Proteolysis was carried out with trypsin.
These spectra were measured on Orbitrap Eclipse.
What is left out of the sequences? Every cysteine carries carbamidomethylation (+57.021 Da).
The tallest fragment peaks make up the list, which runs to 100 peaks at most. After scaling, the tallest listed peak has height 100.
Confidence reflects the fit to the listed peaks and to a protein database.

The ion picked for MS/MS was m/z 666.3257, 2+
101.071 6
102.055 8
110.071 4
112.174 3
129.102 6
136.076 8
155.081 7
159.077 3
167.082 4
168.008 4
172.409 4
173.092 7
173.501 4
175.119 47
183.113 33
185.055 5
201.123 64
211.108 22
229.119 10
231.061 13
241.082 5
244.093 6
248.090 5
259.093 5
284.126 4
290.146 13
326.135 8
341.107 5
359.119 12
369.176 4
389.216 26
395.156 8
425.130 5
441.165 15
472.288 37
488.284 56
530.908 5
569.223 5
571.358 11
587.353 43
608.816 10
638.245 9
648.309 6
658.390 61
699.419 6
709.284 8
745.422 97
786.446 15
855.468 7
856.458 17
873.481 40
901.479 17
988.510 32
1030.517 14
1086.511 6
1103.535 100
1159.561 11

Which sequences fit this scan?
{"EVDDQSAVVVDR": 0.99}

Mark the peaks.
175.119,y1
290.146,y2
389.216,y3
488.284,y4
587.353,y5
658.390,y6
745.422,y7
873.481,y8
988.510,y9
1103.535,y10
229.119,b2
855.468,y8-H2O
856.458,y8-NH3
1086.511,y10-NH3
211.108,b2-H2O
326.135,b3-H2O
441.165,b4-H2O
569.223,b5-H2O
102.055,a1
201.123,a2
159.077,int(SA)
231.061,int(DD)
244.093,int(DQ)
359.119,int(DDQ)
101.071,Imm-Q